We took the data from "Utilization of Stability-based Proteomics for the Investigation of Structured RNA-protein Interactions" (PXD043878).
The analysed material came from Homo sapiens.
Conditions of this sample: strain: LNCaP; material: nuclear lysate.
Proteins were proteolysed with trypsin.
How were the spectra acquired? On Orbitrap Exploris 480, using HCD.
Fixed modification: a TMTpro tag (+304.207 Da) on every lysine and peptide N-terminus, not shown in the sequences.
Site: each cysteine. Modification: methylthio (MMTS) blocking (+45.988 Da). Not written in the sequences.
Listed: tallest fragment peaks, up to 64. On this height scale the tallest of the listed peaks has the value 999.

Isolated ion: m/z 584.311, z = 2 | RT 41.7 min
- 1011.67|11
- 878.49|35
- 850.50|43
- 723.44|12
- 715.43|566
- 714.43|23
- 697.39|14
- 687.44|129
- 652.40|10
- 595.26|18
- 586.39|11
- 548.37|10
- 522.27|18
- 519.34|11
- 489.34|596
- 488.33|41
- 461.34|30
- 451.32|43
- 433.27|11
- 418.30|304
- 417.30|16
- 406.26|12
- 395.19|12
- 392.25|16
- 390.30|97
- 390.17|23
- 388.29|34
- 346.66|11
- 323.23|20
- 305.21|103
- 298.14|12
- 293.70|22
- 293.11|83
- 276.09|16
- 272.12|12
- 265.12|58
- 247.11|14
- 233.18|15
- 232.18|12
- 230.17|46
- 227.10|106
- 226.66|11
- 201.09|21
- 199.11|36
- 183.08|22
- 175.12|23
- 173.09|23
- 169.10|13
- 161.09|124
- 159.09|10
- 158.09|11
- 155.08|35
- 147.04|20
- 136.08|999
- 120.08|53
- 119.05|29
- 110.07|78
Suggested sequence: LAPEYEAA, probability 0.98
Chemical formula: C47[13C]7H83N9[15N]2O17; Backbone bonds with an ion: 6 of 7; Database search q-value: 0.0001; Taxon: Homo sapiens; Measured neutral mass: 1166.607 Da; Order taken from the database: none
Ion assignments:
* 136.08 = imm. Y
* 161.09 = y2
* 169.10 = internal-AP
* 173.09 = internal-EA-CO
* 183.08 = internal-EA-H2O
* 199.11 = internal-PE-CO
* 201.09 = internal-EA
* 227.10 = internal-PE
* 265.12 = internal-EY-CO
* 272.12 = y3-H2O
* 293.11 = internal-EY
* 298.14 = internal-APE
* 305.21 = cleaved tag
* 390.17 = internal-PEY
* 390.30 = a1
* 418.30 = b1
* 461.34 = a2
* 489.34 = b2
* 586.39 = b3
* 687.44 = a4
* 715.43 = b4
* 850.50 = a5
* 878.49 = b5